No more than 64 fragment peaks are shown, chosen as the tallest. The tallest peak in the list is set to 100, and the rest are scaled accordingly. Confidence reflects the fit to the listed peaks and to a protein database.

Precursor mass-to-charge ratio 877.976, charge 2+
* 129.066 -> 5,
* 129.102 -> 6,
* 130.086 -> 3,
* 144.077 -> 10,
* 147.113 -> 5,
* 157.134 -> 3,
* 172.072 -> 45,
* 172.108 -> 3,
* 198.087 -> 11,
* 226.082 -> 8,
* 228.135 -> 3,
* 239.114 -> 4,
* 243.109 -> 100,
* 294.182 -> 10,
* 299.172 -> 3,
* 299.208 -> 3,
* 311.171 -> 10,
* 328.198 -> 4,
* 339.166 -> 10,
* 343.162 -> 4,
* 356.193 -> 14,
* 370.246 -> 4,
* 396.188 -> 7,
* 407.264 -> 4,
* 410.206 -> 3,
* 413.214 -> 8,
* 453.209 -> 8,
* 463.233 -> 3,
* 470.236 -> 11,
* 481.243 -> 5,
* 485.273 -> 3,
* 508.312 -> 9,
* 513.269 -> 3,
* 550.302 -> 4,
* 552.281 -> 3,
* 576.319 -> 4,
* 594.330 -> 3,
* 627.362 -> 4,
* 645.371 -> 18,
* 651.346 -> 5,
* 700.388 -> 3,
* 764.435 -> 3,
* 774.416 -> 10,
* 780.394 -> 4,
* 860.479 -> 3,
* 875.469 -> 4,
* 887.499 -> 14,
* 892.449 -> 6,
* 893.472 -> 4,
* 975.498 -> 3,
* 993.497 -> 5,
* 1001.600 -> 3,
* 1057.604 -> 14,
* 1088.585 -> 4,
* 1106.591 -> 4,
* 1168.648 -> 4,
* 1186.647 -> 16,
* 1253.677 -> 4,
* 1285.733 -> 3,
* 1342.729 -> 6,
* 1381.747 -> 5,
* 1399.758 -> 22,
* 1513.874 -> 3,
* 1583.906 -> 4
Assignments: {"129.102": "y1-H2O", "130.086": "y1-NH3", "144.077": "a1", "147.113": "y1", "172.072": "b1", "226.082": "b2-NH3", "228.135": "internal LGG", "239.114": "internal HT", "243.109": "b2", "294.182": "y2", "299.172": "internal ALGG", "328.198": "a3", "339.166": "b3-NH3", "343.162": "internal GGVE", "356.193": "b3", "396.188": "b4-NH3", "407.264": "y3", "413.214": "b4", "453.209": "b5-NH3", "470.236": "b5", "481.243": "internal LEHT", "508.312": "y4", "552.281": "b6-NH3", "627.362": "y5-H2O", "645.371": "y5", "700.388": "y13^2+", "774.416": "y6", "887.499": "y7", "1057.604": "y9", "1186.647": "y10", "1342.729": "y12", "1381.747": "y13-H2O", "1399.758": "y13"}
Sequence: (carb)-QALGGVEGILEHTLFK 99%
Intensity explained: 76% | Organism: Homo sapiens | Order not shown by the fragments: G8-I9

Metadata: The sample was taken from Homo sapiens. Experimental condition: clinical group: histologically normal; time: adult; material: monocytes; extract: basic reversed-phase peptide fractionation; method: basic reversed-phase fractionation, LTQ Orbitrap Elite; fraction: 03. Fragment ions were generated by HCD.